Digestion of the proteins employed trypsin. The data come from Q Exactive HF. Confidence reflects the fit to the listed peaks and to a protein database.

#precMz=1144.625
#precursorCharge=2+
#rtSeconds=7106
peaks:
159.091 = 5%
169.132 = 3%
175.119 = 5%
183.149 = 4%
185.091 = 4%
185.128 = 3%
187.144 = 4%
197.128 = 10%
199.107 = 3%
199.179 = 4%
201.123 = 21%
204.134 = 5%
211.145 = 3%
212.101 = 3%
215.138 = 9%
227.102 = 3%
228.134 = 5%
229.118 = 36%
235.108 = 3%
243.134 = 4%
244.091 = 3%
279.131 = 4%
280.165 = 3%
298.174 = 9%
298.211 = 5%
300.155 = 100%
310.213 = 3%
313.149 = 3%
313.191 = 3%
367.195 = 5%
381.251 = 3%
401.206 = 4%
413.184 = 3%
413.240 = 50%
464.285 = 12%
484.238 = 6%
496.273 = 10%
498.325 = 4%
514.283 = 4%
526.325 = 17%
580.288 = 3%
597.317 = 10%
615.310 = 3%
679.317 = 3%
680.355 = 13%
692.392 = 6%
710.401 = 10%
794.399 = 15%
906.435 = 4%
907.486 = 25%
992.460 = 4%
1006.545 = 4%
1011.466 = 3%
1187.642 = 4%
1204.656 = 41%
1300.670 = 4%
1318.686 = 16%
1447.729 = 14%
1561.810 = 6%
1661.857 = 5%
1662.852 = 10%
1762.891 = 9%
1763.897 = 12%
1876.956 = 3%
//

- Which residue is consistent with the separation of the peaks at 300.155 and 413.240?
  It works out to 113.085, which fits leucine or isoleucine (L/I) (residue mass 113.084).

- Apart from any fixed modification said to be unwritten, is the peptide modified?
  None.

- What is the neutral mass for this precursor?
  Taking the proton mass 1.00728 off the m/z and then multiplying by 2 gives 2287.235 Da.

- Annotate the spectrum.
  185.128,internal LA
187.144,internal IT-CO
197.128,internal IT-H2O
199.107,internal PT
201.123,a2
212.101,internal NP
215.138,internal IT
228.134,internal LN
229.118,b2
243.134,internal IE
244.091,internal EN
280.165,internal PTV-H2O
298.174,internal PTV
298.211,internal LAL
300.155,b3
313.149,internal NPT
413.240,b4
464.285,y4
498.325,a5
526.325,b5
680.355,y6
710.401,b7-H2O
794.399,y7
907.486,y8
1006.545,y9
1187.642,y11-NH3
1204.656,y11
1300.670,y12-H2O
1318.686,y12
1447.729,y13
1661.857,y15
1762.891,y16
1763.897,y16 isotope

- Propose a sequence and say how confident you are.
  1. DLALITTIENPTVLNSEGFIK (confidence 99%)